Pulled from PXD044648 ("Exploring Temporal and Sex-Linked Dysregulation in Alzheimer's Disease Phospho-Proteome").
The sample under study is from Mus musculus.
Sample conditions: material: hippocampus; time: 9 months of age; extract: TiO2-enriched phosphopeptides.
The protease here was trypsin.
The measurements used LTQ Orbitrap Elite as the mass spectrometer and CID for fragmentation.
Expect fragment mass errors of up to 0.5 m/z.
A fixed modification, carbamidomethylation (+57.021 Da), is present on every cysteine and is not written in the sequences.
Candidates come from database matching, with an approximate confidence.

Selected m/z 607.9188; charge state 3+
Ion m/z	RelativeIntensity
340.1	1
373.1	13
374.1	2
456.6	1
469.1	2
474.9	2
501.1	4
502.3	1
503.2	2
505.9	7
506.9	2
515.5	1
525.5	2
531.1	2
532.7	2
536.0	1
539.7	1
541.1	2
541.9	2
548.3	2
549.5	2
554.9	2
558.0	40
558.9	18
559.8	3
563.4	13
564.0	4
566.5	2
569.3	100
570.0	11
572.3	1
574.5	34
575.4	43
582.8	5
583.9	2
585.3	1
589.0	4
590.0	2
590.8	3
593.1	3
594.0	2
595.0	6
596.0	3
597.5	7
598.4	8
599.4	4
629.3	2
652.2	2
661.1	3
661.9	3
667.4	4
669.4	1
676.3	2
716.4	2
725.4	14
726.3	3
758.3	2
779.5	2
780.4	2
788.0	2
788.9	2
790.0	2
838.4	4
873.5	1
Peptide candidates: {"LPEEPSS[Phospho]EDEQQPEK": "70%", "LPEEPS[Phospho]SEDEQQPEK": "20%"}
Same sequence; the site is what is uncertain.
Source protein: Intersectin-1 (Itsn1, Q9Z0R4); Position in protein: 329-343; Protein's organism: Mus musculus
Assignments, assuming the first:
- y3, 373.1
- y3 isotope, 374.1
- b4, 469.1
- y4, 501.1
- y4 isotope, 502.3
- parent-98^3+, 575.4
- y5, 629.3
- b12^2+, 725.4